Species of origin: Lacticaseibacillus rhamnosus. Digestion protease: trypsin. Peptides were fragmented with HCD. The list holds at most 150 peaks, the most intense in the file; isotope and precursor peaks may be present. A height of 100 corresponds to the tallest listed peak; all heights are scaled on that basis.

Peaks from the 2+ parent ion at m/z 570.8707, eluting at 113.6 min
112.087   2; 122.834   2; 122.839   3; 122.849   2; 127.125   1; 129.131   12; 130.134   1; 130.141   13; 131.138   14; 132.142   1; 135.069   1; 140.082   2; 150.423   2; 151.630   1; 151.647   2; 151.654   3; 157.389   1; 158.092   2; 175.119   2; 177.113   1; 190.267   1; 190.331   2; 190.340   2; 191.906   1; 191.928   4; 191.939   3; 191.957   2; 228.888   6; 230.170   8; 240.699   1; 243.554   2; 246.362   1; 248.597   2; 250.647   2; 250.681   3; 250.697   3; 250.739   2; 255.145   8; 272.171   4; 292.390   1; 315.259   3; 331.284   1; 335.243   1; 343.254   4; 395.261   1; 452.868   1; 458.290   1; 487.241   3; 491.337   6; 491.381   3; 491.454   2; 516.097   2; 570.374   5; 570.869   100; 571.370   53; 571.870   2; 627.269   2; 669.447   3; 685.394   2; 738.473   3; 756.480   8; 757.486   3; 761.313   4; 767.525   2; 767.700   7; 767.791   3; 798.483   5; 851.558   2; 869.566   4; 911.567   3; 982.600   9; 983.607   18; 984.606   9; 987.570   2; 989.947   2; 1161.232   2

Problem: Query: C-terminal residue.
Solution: Arginine [R].

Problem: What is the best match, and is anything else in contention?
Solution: [TMT6plex]-LINVSLPR (99%)

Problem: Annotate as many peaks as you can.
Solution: 175.119 is y1, 272.171 is y2, 685.394 is y6, 798.483 is y7, 343.254 is b1, 669.447 is b4, 756.480 is b5, 869.566 is b6, 158.092 is y1-NH3, 255.145 is y2-NH3, 738.473 is b5-H2O, 851.558 is b6-H2O, 315.259 is a1, 570.869 is p(2+), 112.087 is Imm-R-NH3, 230.170 is tag ion, 127.125 is tag reporter, 129.131 is tag reporter, 130.134 is tag reporter, 130.141 is tag reporter, 131.138 is tag reporter, 132.142 is tag reporter+i, 571.370 is p(2+)+i, 571.870 is p(2+)+2i, 757.486 is b5+i

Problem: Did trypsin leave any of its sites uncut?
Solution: No site was missed.

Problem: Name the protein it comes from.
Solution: Large ribosomal subunit protein uL5 (rplE, A0A0E3CPH7), residues 104 to 111.